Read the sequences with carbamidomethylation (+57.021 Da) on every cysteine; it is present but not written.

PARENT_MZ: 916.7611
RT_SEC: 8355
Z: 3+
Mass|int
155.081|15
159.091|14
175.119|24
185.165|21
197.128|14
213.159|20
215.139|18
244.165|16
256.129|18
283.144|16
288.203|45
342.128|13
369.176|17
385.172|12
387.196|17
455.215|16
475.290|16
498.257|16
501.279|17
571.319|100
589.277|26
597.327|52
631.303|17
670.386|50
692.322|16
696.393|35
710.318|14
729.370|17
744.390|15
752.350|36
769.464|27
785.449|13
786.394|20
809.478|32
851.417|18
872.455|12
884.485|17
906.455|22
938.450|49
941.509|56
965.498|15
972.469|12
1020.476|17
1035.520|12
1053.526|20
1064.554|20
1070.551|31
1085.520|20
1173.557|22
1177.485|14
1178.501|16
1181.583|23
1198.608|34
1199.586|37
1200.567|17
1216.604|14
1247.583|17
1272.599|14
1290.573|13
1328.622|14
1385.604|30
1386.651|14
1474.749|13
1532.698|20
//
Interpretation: PGTPDELPVFYFGENFSVYGGHYR
Probability: 99%
Elemental formula: C130H174N30O37; Calculated mass: 2747.2656 Da; Matched intensity: 26%; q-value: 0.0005; Measured neutral mass: 2747.261 Da; Residues the ladder does not order: P1-G2, P4-V9, E14-N15, G20-Y23
Peaks accounted for: 938.450 is y8, 752.350 is y6, 1385.604 is y12, 589.277 is y5, 175.119 is y1, 906.455 is b9, 1532.698 is y13, 1085.520 is y9, 1053.526 is b10, 851.417 is y7, 256.129 is b3, 692.322 is b7-H2O, 455.215 is int. PDEL, 155.081 is b2, 1216.604 is b11, 1328.622 is y11, 342.128 is int. PDE, 1035.520 is b10-H2O

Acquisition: Source organism: Aquifex aeolicus. The sample: strain: VF5; material: cells; medium: SME mineral medium with thiosulfate under H2/CO2; time: late exponential phase; extract: total protein extract (5% SDS), S-Trap digestion. Peptides were generated by digestion with trypsin. Spectra were recorded on Q Exactive using HCD fragmentation.